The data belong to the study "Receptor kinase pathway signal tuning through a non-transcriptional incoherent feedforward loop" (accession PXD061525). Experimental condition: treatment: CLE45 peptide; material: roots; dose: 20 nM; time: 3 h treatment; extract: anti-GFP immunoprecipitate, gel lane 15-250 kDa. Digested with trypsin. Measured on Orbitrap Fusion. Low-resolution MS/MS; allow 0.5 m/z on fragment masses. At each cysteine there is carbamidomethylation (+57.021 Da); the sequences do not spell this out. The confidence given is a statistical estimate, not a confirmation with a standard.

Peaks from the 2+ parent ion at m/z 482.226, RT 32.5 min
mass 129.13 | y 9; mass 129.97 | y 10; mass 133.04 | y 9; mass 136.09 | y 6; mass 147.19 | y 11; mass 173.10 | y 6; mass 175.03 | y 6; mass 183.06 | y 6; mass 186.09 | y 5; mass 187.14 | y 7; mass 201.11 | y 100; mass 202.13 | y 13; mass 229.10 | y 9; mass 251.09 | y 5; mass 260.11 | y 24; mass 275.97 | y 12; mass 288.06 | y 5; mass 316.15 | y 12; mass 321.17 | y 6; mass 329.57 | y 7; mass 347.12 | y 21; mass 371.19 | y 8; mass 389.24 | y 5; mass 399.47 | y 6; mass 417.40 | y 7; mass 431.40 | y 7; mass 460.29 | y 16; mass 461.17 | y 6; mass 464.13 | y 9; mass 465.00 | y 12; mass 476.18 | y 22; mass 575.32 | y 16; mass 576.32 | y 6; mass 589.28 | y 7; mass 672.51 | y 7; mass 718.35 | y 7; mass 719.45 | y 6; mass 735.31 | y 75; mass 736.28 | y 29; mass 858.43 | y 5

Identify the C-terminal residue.
It is lysine (K).

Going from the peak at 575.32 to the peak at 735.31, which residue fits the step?
The two peaks differ by 159.99; this matches cysteine (C) with carbamidomethylation, residue mass 160.03.

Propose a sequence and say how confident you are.
* DLCDAELK, 0.99

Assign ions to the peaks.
[(147.19, "y1"), (260.11, "y2"), (460.29, "y4"), (575.32, "y5"), (735.31, "y6"), (229.10, "b2"), (129.13, "y1-H2O"), (718.35, "y6-NH3"), (371.19, "b3-H2O"), (201.11, "a2"), (476.18, "a4"), (461.17, "y4 isotope"), (576.32, "y5 isotope"), (736.28, "y6 isotope")]

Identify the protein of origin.
Protein REDUCED CHLOROPLAST COVERAGE 2 (REC2, F4JKH6), residues 1521 to 1528; it is shared, with other genes numbering 4.

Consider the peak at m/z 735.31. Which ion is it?
m/z 735.31 = y6; the last 6 residues (CDAELK), charge 1+.

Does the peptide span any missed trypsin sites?
No missed sites.

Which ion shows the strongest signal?
The ion at m/z 201.11 is a2, corresponding to the first 2 residues (DL), charge 1+, minus CO.